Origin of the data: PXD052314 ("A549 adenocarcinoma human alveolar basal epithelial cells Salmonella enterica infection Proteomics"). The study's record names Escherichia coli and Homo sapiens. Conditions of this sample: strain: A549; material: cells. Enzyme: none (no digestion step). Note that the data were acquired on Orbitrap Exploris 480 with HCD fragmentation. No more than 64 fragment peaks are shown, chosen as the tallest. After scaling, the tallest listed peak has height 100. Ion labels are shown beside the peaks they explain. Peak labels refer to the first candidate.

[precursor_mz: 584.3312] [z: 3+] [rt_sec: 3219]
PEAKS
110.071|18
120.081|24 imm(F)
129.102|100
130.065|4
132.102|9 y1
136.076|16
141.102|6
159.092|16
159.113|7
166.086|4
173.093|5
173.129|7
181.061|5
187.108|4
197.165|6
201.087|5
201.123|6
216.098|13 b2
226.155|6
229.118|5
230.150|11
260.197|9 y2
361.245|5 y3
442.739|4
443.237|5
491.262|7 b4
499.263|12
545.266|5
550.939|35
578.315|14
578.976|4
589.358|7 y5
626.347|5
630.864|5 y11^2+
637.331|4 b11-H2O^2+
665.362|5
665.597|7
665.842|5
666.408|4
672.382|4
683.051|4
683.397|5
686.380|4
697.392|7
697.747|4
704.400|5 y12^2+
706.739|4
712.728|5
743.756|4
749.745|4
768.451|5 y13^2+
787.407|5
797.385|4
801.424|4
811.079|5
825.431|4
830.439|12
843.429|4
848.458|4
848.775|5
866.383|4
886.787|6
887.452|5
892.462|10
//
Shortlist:
#1 SQKFPKAEFVEVTKL - firm
Modified residues: none
Formula: C82H131N19O23
Theoretical neutral mass: 1749.9665 Da
Mass error: +3.0 ppm
Intensity explained: 17%
Bond coverage: 7 of 14
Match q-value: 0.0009
Protein: Albumin (ALB, P02769)
Position in protein: 243-257
Organism: Bos taurus